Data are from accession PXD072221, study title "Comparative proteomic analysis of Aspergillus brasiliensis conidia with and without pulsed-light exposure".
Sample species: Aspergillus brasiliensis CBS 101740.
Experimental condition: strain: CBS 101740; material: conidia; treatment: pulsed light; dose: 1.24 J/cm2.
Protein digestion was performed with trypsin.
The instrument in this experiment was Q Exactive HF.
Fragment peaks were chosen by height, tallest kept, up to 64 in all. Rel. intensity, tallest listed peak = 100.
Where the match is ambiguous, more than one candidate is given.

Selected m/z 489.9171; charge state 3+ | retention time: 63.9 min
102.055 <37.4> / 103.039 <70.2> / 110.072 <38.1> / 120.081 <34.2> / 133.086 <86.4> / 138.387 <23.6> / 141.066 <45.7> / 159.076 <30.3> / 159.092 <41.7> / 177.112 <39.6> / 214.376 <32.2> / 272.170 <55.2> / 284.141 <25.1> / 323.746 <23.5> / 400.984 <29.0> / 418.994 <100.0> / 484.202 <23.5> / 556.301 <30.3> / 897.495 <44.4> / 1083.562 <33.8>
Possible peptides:
1) GTEPWELVFHPR, probability 90%
Mods: none; Monoisotopic mass: 1466.7306 Da; Mass error: -0.8 ppm; Intensity explained: 49%; Bond coverage: 5 of 11; Source protein: Isochorismatase-like domain-containing protein (ASPBRDRAFT_154052, A0A1L9UHC8); Location: 72-83; Organism: Aspergillus brasiliensis; Observed mass: 1466.729 Da; Order not shown by the fragments: G1-T2, E3-P4, E6-V8, F9-H10, P11-R12
Fragment matches: 102.055 is imm(E) | 110.072 is imm(H) | 120.081 is imm(F) | 141.066 is b2-H2O | 159.076 is b2 | 159.092 is imm(W) | 272.170 is y2 | 284.141 is int. PW | 556.301 is y4 | 897.495 is y7 | 1083.562 is y8